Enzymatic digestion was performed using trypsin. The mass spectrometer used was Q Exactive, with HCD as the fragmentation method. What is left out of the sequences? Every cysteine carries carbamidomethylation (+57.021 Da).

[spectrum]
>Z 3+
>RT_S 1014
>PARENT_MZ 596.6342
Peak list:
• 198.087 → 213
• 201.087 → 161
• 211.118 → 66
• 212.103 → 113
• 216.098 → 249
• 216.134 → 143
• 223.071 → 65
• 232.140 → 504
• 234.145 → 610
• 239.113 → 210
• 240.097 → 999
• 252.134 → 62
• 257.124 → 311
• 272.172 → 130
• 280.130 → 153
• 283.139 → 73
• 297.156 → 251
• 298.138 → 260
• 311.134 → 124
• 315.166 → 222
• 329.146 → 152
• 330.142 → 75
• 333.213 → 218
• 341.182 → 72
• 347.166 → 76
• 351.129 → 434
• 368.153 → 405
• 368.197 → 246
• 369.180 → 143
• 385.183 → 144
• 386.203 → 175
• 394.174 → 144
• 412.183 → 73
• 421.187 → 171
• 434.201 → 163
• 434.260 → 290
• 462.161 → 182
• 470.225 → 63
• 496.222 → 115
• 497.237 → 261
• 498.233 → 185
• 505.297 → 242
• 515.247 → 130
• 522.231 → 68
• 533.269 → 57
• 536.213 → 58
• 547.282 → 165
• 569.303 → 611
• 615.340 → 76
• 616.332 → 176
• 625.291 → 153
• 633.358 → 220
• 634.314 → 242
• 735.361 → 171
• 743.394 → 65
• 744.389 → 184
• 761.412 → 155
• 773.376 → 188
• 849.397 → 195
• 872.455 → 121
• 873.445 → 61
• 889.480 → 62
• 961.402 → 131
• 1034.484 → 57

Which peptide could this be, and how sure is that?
{"QSVAEQQQQQQATVSK": "99%"}

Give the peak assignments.
- b2-H2O+, 198.087
- b2+, 216.098
- y2-H2O+, 216.134
- y2+, 234.145
- b3-H2O+, 297.156
- b3-NH3+, 298.138
- int. AEQ-H2O, 311.134
- b3+, 315.166
- int. AEQ, 329.146
- y3+, 333.213
- b4-NH3+, 369.180
- int. QQQ, 385.183
- b4+, 386.203
- y4+, 434.260
- b5-H2O+, 497.237
- y5+, 505.297
- b5+, 515.247
- y6-H2O+, 615.340
- y6-NH3+, 616.332
- b6-H2O+, 625.291
- y6+, 633.358
- y7-NH3+, 744.389
- y7+, 761.412
- y8+, 889.480

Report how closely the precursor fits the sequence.
Theoretical m/z = 596.6343, thus error = -0.1 ppm.